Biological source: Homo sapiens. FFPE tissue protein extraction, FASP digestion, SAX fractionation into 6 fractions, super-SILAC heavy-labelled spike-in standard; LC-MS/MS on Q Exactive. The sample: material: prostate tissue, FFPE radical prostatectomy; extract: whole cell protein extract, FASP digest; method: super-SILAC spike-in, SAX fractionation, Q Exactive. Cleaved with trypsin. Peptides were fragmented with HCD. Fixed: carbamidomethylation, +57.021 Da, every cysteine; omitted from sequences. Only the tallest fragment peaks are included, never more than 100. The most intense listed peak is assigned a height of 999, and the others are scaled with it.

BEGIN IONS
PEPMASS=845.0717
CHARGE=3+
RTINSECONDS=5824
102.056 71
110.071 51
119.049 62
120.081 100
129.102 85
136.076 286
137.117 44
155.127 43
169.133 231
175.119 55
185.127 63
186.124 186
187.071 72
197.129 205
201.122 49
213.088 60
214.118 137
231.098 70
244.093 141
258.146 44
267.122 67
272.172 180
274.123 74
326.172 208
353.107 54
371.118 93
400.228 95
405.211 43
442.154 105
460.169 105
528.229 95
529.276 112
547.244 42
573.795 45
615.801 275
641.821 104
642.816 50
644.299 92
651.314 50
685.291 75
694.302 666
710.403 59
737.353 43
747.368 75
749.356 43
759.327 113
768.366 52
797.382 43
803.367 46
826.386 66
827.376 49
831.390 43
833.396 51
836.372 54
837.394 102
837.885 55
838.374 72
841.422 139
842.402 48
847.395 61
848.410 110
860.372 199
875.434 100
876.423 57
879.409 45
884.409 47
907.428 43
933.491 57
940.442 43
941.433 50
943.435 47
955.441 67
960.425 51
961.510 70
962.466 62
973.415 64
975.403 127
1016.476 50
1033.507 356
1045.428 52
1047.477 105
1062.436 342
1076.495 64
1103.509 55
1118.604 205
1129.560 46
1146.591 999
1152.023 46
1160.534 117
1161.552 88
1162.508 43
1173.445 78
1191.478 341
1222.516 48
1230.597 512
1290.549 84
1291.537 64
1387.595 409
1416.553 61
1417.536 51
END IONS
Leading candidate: NVNIYRDSAIPVESDTDDEGAPR
Conf.: secure, 99%
Could also be: none
Formula: C105H165N31O42 | Theoretical neutral mass: 2532.1728 Da | Precursor error: +8.1 ppm | Backbone bonds with an ion: 17 of 22
Fragment ions: imm E at 102.06, imm Y at 136.08, int. PV-CO at 169.13, y(1) at 175.12, int. AI at 185.13, a(2) at 186.12, int. EG at 187.07, int. PV at 197.13, b(2) at 214.12, y(2) at 272.17, int. PVE at 326.17, y(4) at 400.23, int. PVESD at 528.23, y(5) at 529.28, b(10)^2+ at 573.80, y(6) at 644.30, y(13)-H2O^2+ at 685.29, y(13)^2+ at 694.30, y(7) at 759.33, y(8) at 860.37, b(7) at 875.43, b(16)-NH3^2+ at 879.41, b(8) at 962.47, y(9) at 975.40, b(9)-NH3 at 1016.48, b(9) at 1033.51, y(10) at 1062.44, y(20)^2+ at 1103.51, b(10)-NH3 at 1129.56, b(10) at 1146.59, y(21)-NH3^2+ at 1152.02, y(21)^2+ at 1160.53, y(11) at 1191.48, y(12) at 1290.55, y(13) at 1387.60